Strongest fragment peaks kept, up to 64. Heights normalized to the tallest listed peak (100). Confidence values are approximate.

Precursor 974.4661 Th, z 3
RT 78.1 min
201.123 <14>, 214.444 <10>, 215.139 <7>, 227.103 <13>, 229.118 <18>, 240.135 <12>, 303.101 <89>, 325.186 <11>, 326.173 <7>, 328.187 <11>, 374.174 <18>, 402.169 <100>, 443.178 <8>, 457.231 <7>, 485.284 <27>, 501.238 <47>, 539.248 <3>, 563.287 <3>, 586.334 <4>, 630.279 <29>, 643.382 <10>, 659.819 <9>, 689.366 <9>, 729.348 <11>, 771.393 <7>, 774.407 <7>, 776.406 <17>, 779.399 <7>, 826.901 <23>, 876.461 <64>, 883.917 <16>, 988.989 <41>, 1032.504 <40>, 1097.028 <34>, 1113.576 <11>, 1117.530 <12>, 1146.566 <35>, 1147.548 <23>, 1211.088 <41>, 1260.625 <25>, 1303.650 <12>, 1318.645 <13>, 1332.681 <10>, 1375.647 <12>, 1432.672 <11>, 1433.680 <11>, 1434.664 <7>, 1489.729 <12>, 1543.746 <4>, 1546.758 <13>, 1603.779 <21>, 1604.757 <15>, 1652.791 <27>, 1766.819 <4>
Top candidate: SASESILGRDLSSWGGPETDPASTMTLR 90%
Monoisotopic mass: 2920.3873 Da
Bond coverage: 6 of 27
Organism: Mus musculus
Ion assignments:
659.819,y12^2+
876.461,y8
1117.530,y21^2+
1303.650,b13
1375.647,y13
1432.672,y14
1433.680,y14 isotope
1489.729,b14
1546.758,b15
1603.779,b16

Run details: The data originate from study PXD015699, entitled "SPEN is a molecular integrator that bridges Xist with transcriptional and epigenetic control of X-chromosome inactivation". The sample was sourced from Mus musculus. Sample conditions: material: nuclear extract; extract: GFP-trap immunoprecipitate. The protease here was trypsin. Fragmentation by HCD; spectra measured on Q Exactive HF-X.